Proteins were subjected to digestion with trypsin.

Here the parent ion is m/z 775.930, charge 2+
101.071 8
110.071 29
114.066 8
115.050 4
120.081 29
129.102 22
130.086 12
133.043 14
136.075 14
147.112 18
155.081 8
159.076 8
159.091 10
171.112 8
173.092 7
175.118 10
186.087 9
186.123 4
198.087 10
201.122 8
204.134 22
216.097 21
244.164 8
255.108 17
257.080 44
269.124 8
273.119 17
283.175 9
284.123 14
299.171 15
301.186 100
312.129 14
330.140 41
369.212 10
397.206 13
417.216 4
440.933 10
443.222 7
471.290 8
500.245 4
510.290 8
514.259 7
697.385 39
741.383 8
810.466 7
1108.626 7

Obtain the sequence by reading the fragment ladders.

Charge 2+ and m/z 775.930 put the neutral mass of the precursor at 1549.845 Da.

Beginning at water plus a proton (19.018), read the y ions from the C-terminus:
y1 147.112: +128.094 = K
y2 204.134: +57.022 = G
y3 301.186: +97.052 = P
y5 471.290: +170.104 = maybe A + V, or G + L/I; order not shown
y7 697.385: +226.095 = maybe E + P; order not shown
y8 810.466: +113.081 = L/I
y(n) 1108.626: +298.160 = a gap that this step does not resolve
Last y ion to whole peptide (MH+): 442.23 = a gap that this step does not resolve

From the N-terminus, the b series, with one proton (1.007) as its origin:
b(n) 115.050: +114.043 = possibly N, or G + G
b(n) 216.097: +101.047 = T
b(n) 273.119: +57.022 = G
b(n) 330.140: +57.021 = G
b(n) 443.222: +113.082 = L/I
b(n) 500.245: +57.023 = G
b(n) 741.383: +241.138 = maybe L/I + Q; order not shown

These singly charged ions give only part of the sequence: <114.043>TGGLG<241.138>L<226.095><170.104>PGK. L stands for leucine or isoleucine, which have the same mass.

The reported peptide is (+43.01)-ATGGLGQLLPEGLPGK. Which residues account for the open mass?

(+43.01)-A accounts for the 114.043 gap (calc. 114.043).
QL accounts for the 241.138 gap (calc. 241.143).
PE accounts for the 226.095 gap (calc. 226.095).
GL accounts for the 170.104 gap (calc. 170.106).
Calculated mass 1549.846 Da; observed 1549.845 Da.

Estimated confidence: probable, 90%
Annotation: {"101.07": "Q immonium", "115.05": "b(1)+", "129.10": "y(1)-H2O+", "130.09": "y(1)-NH3+", "147.11": "y(1)+", "155.08": "int PG", "159.08": "int TG", "171.11": "int GL", "186.09": "int GQ", "186.12": "y(2)-H2O+", "198.09": "b(2)-H2O+", "204.13": "y(2)+", "216.10": "b(2)+", "255.11": "b(3)-H2O+", "273.12": "b(3)+", "283.18": "y(3)-H2O+", "284.12": "int PEG", "299.17": "int LGQ", "301.19": "y(3)+", "312.13": "b(4)-H2O+", "330.14": "b(4)+", "397.21": "int LPEG", "443.22": "b(5)+", "471.29": "y(5)+", "500.25": "b(6)+", "697.39": "y(7)+", "741.38": "b(8)+", "810.47": "y(8)+", "1108.63": "y(11)+"}